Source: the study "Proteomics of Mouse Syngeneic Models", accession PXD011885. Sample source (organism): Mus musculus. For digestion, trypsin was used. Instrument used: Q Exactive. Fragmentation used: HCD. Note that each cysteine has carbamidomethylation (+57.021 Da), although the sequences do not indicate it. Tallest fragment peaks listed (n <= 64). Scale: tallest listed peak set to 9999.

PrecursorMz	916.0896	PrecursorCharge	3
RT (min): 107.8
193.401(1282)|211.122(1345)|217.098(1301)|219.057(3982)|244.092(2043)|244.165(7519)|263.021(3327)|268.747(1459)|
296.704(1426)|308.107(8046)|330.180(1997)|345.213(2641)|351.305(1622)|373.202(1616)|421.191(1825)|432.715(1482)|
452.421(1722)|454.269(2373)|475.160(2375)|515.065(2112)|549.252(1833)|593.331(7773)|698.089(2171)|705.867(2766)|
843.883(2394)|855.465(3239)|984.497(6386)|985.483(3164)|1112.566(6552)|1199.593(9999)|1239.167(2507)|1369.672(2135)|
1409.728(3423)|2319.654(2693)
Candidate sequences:
* FCIQACNEAGEGPLSQEYVFTTPK (0.90)
Mods: only the fixed ones | Formula: C120H180N30O40S2 | Monoisotopic mass: 2745.2415 Da | Error: +2.0 ppm | Stretches of unproven order: F1-C2, A5-G12, P13-L14, Y18-V19, F20-T21, P23-K24
Interpreted peaks: 244.165 (y2) | 345.213 (y3) | 593.331 (y5) | 855.465 (y7) | 984.497 (y8) | 1112.566 (y9) | 1199.593 (y10) | 1409.728 (y12) | 308.107 (b2) | 421.191 (b3) | 549.252 (b4) | 244.092 (internal NE) | 475.160 (internal ACNE)